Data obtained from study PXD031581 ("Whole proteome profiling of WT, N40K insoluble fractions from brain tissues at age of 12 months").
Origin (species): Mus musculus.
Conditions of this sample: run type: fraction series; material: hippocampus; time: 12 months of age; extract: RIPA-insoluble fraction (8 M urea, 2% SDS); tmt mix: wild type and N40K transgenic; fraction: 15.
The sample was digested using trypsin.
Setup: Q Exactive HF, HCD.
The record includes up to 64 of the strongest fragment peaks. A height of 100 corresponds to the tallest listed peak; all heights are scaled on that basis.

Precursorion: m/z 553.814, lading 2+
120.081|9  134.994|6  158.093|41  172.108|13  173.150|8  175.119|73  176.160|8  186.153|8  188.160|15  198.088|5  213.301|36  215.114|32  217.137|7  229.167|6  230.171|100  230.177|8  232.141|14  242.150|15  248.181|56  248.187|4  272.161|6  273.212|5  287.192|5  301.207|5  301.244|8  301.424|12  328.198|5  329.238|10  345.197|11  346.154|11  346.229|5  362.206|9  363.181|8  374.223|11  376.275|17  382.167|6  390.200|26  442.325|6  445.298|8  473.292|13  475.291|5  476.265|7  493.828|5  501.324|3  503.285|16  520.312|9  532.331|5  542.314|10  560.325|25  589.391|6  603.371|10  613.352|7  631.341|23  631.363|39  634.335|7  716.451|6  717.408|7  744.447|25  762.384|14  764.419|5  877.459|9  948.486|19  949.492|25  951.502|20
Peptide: (+229.16)-GSVSALMGR [99%]
Modified residues: a TMT 6/10/11-plex tag on the N-terminus
Share of listed intensity explained: 49%
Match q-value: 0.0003
Order not fixed by the main ion series: none
Peak identities:
  175.119 y1
  232.141 y2
  363.181 y3
  476.265 y4
  634.335 y6
  287.192 b1
  374.223 b2
  473.292 b3
  560.325 b4
  631.363 b5
  744.447 b6
  158.093 y1-NH3
  215.114 y2-NH3
  346.154 y3-NH3
  542.314 b4-H2O
  613.352 b5-H2O
  346.229 a2
  445.298 a3
  532.331 a4
  603.371 a5
  716.451 a6
  272.161 internal SAL
  230.171 cleaved tag